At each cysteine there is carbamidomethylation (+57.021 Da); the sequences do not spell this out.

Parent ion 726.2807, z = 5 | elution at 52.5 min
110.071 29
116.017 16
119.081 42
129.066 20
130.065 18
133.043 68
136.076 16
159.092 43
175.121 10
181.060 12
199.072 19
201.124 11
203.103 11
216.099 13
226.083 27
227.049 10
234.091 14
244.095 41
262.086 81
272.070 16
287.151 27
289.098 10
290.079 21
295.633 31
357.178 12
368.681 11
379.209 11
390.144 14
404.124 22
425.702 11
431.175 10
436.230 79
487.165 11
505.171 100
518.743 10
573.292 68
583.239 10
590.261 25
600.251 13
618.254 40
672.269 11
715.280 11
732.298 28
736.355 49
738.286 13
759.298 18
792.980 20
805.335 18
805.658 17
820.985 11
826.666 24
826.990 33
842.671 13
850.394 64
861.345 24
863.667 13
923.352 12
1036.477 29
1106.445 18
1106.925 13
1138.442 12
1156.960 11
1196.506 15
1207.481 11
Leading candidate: TCQDINECETTNECREDEM[Oxidation]CWNYHGGFR (secure)
Modifications: oxidation on M19
Calculated monoisotopic mass: 3626.3650 Da
Error: +0.6 ppm
Bonds covered: 18 of 27
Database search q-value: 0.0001
Protein: EGF-containing fibulin-like extracellular matrix protein 1 (EFEMP1, Q12805)
Protein positions: 331-358
Organism: Homo sapiens
Observed mass: 3626.367 Da
Residues the ladder does not order: T1-C2, C8-E9, N12-E18, G26-F27
Annotation: H immonium at 110.071; C(cam) immonium at 133.043; Y immonium at 136.076; W immonium at 159.092; y1+ at 175.121; int TT at 203.103; int TN at 216.099; a2+ at 234.091; int QD at 244.095; b2+ at 262.086; int EC-H2O at 272.070; y5++ at 287.151; int CQ at 289.098; int EC at 290.079; int QDI at 357.178; y6++ at 368.681; y3+ at 379.209; b3+ at 390.144; int CQD at 404.124; y7++ at 425.702; y4+ at 436.230; b4-H2O+ at 487.165; b4+ at 505.171; y8++ at 518.743; y5+ at 573.292; a5+ at 590.261; b5-H2O+ at 600.251; b5+ at 618.254; y10++ at 672.269; b6-NH3+ at 715.280; b6+ at 732.298; y6+ at 736.355; y17+++ at 759.298; y18+++ at 792.980; y19+++ at 826.666; y7+ at 850.394; b7+ at 861.345; y8+ at 1036.477; y17-CH4SO++ at 1106.445; y17++ at 1138.442; y9+ at 1196.506

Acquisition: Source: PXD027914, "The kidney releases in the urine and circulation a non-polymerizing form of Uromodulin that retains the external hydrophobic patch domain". Taxonomy: Homo sapiens. The sample: material: urine; method: Orbitrap Exploris 480, FAIMS 3 compensation voltages, 180 min gradient. The proteins had been digested by trypsin. Fragment ions were generated by HCD.